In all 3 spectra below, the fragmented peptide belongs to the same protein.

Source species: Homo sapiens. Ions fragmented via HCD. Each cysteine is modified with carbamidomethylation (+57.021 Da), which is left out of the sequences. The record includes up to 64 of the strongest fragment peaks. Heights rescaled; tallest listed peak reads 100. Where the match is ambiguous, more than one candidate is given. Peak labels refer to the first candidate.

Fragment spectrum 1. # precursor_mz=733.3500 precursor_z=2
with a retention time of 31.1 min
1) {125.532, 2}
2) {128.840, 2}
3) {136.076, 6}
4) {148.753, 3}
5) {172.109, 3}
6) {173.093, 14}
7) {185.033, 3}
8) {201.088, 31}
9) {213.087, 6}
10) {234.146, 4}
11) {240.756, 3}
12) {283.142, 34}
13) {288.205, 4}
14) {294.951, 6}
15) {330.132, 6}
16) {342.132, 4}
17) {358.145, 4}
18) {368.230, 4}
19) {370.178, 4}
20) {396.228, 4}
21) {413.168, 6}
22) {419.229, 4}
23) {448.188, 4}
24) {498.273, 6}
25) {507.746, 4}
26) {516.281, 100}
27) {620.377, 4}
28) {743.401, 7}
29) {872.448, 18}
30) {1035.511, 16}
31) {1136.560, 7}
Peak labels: {"136.076": "imm. Y", "173.093": "a2", "201.088": "b2", "234.146": "y2", "283.142": "PGQ internal", "330.132": "b3", "396.228": "IPGQ internal", "413.168": "b4-H2O", "419.229": "y4", "498.273": "y5-H2O", "516.281": "y5", "743.401": "y7", "872.448": "y8", "1035.511": "y9", "1136.560": "y10"}
Candidate: AEETYENIPGQSK
Conf.: confident, 99%

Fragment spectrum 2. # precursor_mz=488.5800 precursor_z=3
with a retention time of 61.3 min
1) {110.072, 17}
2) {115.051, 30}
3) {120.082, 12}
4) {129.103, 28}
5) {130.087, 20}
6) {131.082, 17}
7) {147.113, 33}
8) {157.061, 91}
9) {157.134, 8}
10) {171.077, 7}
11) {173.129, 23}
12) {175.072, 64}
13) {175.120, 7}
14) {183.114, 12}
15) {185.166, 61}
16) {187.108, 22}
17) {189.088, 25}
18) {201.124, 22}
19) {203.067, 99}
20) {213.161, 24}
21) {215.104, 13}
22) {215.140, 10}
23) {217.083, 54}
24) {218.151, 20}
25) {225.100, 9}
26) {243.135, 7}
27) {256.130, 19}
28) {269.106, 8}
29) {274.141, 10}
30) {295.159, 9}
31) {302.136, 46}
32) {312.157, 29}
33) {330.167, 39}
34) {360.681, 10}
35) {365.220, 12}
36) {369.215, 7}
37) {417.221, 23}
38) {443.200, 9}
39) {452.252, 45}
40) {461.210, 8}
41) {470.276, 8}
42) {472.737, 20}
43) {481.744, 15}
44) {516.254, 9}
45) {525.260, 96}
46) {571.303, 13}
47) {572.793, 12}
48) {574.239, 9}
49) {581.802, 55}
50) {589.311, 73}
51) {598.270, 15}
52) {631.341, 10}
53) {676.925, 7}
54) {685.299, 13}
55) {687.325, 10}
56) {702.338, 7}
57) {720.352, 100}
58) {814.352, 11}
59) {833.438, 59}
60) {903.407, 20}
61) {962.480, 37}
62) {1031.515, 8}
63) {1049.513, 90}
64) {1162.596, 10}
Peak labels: {"110.072": "imm. H", "120.082": "imm. F", "129.103": "y1-H2O", "130.087": "y1-NH3", "147.113": "y1", "175.072": "a2", "183.114": "y3²⁺", "185.166": "VL-CO internal", "187.108": "DV-CO internal", "189.088": "SE-CO internal", "201.124": "y2-NH3", "203.067": "b2", "213.161": "VL internal", "215.104": "DV internal", "215.140": "EI-CO internal", "217.083": "SE internal", "218.151": "y2", "225.100": "HS internal", "243.135": "EI internal", "269.106": "MH internal", "274.141": "a3", "295.159": "y5²⁺", "302.136": "b3", "312.157": "LSE-H2O internal", "330.167": "LSE internal", "360.681": "y6²⁺", "365.220": "y3", "417.221": "y7²⁺", "452.252": "y4", "461.210": "SEIM internal", "472.737": "y8-H2O²⁺", "481.744": "y8²⁺", "516.254": "y9-H2O²⁺", "525.260": "y9²⁺", "571.303": "y5-H2O", "572.793": "y10-H2O²⁺", "581.802": "y10²⁺", "589.311": "y5", "631.341": "y11²⁺", "702.338": "y6-H2O", "720.352": "y6", "833.438": "y7", "962.480": "y8", "1049.513": "y9", "1162.596": "y10"}
Candidate: SDVLSEIMHSFAK
Conf.: confident, 99%

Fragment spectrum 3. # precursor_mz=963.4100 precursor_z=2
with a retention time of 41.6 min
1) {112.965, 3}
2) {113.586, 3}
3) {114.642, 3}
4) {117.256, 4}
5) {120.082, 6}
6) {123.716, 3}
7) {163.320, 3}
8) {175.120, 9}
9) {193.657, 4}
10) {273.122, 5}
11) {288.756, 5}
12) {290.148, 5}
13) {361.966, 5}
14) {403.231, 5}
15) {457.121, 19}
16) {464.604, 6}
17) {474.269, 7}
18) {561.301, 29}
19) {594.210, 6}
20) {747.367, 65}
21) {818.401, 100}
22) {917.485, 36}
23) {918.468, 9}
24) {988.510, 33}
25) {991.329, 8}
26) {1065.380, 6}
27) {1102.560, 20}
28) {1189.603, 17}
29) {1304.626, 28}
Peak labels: {"120.082": "imm. F", "175.120": "y1", "273.122": "y2-NH3", "290.148": "y2", "403.231": "y3", "457.121": "b4-H2O", "474.269": "y4", "561.301": "y5", "747.367": "y7", "818.401": "y8", "917.485": "y9", "988.510": "y10", "991.329": "b9-H2O", "1102.560": "y11", "1189.603": "y12", "1304.626": "y13"}
Candidate: EDDDFDSNAVAGESALDR
Conf.: confident, 99%

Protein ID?
Importin-5 (IPO5, O00410).

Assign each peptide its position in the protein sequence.
AEETYENIPGQSK (29-41), EDDDFDSNAVAGESALDR (328-345), SDVLSEIMHSFAK (763-775).

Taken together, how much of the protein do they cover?
The covered part amounts to 44 of 1097 residues (4%).